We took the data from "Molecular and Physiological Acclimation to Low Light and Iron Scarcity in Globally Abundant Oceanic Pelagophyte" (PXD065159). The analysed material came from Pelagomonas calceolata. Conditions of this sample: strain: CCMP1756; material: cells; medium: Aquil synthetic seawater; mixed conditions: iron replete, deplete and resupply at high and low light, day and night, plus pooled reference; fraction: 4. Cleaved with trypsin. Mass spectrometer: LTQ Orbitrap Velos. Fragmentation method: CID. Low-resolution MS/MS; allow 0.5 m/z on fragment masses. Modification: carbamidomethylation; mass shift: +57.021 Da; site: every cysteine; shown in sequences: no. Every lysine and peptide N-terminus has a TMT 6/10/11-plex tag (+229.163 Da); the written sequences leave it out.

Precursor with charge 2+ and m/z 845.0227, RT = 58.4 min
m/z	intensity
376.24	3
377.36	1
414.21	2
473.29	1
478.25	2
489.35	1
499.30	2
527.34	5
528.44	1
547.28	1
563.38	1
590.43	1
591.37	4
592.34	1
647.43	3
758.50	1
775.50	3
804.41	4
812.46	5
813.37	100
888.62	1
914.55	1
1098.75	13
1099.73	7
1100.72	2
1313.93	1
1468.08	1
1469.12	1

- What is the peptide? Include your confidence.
  M[+15.9949]TIPLIQGTIK (99%)

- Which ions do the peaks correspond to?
  376.24 (y1), 478.25 (b2), 489.35 (y2), 563.38 (a3), 590.43 (y3), 591.37 (b3), 592.34 (b3 13C), 647.43 (y4), 775.50 (y5), 914.55 (b6), 1098.75 (y8)

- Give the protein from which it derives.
  Mannan endo-1,6-alpha-mannosidase (PECAL_2P09050, A0A8J2SAQ3), residues 293 to 303; it is shared, with other genes numbering 1.

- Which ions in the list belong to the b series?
  b2, b3 and b6.

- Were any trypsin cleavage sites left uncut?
  Missed sites: 0.